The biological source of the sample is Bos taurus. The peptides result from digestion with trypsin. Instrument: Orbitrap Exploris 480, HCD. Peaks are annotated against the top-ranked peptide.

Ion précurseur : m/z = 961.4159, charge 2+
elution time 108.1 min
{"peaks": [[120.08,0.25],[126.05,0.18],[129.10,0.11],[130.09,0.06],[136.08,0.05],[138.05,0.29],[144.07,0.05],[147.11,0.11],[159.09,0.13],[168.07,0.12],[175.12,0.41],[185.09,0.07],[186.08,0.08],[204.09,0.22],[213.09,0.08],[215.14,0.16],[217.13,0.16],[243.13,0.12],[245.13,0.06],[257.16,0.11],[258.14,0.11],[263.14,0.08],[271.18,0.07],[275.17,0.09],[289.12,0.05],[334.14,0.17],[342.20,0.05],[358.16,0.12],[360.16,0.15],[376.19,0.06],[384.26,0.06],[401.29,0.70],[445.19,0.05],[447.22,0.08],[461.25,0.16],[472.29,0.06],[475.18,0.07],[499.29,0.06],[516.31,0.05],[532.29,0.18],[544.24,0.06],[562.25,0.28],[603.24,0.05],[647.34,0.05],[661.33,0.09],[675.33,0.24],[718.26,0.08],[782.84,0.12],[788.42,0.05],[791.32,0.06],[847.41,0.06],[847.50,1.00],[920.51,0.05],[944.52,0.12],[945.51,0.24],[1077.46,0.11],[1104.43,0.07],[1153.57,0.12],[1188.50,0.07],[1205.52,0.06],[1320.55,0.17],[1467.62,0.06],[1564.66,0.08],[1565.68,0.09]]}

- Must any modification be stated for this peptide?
  No reportable modification.

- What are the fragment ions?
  [(147.11, "y1"), (275.17, "y2"), (461.25, "y3"), (532.29, "y4"), (661.33, "y5"), (847.41, "y6"), (1077.46, "y8"), (1205.52, "y9"), (1320.55, "y10"), (1467.62, "y11"), (1564.66, "y12"), (782.84, "y12 2+"), (243.13, "b2"), (358.16, "b3"), (129.10, "y1-H2O"), (130.09, "y1-NH3"), (257.16, "y2-H2O"), (258.14, "y2-NH3"), (1188.50, "y9-NH3"), (215.14, "a2"), (360.16, "internal DPF"), (475.18, "internal DPFD"), (603.24, "internal PFDQD"), (120.08, "F immonium"), (159.09, "W immonium"), (1565.68, "y12 isotope")]

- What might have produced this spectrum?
  IEDPFDQDDWEAWQK
How sure: 99%

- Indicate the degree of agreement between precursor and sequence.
  A theoretical m/z of 961.4156 puts the error at +0.3 ppm.

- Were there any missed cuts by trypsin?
  There are none.

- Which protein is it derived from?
  Alpha-enolase (ENO1, Q9XSJ4), residues 292 to 306.